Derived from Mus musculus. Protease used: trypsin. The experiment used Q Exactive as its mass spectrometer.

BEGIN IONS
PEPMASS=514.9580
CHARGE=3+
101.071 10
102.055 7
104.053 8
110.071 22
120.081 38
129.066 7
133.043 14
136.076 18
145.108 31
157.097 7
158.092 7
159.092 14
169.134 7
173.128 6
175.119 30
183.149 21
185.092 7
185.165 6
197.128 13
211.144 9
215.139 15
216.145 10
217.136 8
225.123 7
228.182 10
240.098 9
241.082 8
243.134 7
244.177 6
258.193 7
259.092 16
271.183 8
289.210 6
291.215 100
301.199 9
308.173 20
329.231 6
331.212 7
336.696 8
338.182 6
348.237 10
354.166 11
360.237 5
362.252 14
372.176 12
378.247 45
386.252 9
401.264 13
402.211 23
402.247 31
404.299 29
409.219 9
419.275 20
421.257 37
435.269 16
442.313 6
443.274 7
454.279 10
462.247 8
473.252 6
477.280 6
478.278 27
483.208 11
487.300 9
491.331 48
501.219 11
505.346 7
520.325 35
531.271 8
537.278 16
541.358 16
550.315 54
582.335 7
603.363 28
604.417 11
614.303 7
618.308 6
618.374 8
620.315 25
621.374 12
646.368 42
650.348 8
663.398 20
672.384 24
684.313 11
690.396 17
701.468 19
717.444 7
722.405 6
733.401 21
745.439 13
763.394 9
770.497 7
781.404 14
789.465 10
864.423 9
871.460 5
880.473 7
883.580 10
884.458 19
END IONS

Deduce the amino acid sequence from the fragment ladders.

The 3+ precursor ion, m/z 514.9580, has neutral mass 1541.852 Da.

y-ion ladder, read starting at the C-terminus, from H2O plus a proton (19.018):
y1 291.215: +272.197 = K(+144.10)
y2 419.275: +128.060 = Q
y3 550.315: +131.040 = M
y4 663.398: +113.083 = L/I
MH+ - last y ion: 879.46 = residues left unassigned

b ladder as read from the N-terminus, with a proton (1.007) as the base:
b1 308.173: +307.166 = Y with the terminal +144.10
b2 421.257: +113.084 = L/I
b3 520.325: +99.068 = V
b4 621.374: +101.049 = T
b5 781.404: +160.030 = C(+57.02)
b6 880.473: +99.069 = V

Match = (+144.10)-YIVTC(+57.02)VIMQK(+144.10), mass (calc.) = 1541.855 Da. Caveat: nothing in these steps tells L from I.

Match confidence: 99%
Peak labels: 101.07 (imm(Q)); 104.05 (imm(M)); 133.04 (imm(C(cam))); 136.08 (imm(Y)); 145.11 (whole tag); 291.22 (y1+); 308.17 (b1+); 401.26 (y2-H2O+); 402.25 (y2-NH3+); 419.28 (y2+); 421.26 (b2+); 520.33 (b3+); 550.32 (y3+); 603.36 (b4-H2O+); 621.37 (b4+); 646.37 (y4-NH3+); 663.40 (y4+); 745.44 (y5-NH3+); 763.39 (b5-H2O+); 781.40 (b5+); 880.47 (b6+)